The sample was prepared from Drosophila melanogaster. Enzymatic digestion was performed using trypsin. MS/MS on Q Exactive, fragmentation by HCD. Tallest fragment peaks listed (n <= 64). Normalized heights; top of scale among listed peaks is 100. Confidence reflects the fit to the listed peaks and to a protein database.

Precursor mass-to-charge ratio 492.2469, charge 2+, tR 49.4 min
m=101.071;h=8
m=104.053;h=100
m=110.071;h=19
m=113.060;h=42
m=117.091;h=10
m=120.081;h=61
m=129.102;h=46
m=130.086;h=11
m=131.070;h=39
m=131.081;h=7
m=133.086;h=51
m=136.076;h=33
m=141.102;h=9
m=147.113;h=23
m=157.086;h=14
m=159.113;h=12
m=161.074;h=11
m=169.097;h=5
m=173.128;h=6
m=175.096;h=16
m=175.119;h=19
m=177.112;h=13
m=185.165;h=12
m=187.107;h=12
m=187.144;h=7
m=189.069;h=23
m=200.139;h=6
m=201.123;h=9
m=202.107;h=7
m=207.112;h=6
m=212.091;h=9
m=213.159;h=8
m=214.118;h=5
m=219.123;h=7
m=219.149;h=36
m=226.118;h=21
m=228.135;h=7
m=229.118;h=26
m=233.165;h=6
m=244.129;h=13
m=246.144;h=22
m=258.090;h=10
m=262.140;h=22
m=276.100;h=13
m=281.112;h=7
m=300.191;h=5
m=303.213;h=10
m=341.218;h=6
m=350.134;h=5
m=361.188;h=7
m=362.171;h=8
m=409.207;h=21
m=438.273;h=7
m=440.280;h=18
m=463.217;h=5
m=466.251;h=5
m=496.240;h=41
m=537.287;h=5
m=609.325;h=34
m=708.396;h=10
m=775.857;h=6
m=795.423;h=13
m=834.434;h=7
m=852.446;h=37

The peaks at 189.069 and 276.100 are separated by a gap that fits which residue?
The residue matching the gap of 87.031 is serine (S), residue mass 87.032.

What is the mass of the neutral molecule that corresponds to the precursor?
982.479 Da, found by subtracting 1.00728 from the m/z and multiplying the difference by 2.

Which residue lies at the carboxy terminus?
Lysine, symbol K.

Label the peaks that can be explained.
147.11 y1 +K | 262.14 y2 +D | 409.21 y3 +F | 496.24 y4 +S | 609.33 y5 +L | 708.40 y6 +V | 795.42 y7 +S | 852.45 y8 +G | 189.07 b2 +MG | 276.10 b3 +S | 129.10 y1-H2O | 130.09 y1-NH3 | 244.13 y2-H2O | 834.43 y8-H2O | 258.09 b3-H2O | 161.07 a2 | 159.11 int(SV-CO) | 169.10 int(SV-H2O) | 173.13 int(LS-CO) | 185.17 int(VL-CO) | 187.11 int(SV) | 201.12 int(LS) | 213.16 int(VL) | 300.19 int(SVL) | 350.13 int(SFD) | 463.22 int(LSFD) | 104.05 immonium M | 120.08 immonium F

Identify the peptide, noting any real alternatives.
MGSVLSFDK
ID confidence: near certain

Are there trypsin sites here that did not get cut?
No site was missed.

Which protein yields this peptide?
FACT complex subunit Ssrp1 (Ssrp, Q05344), residues 115 to 123.

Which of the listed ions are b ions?
b2 and b3.

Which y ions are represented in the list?
y1, y2, y3, y4, y5, y6, y7 and y8.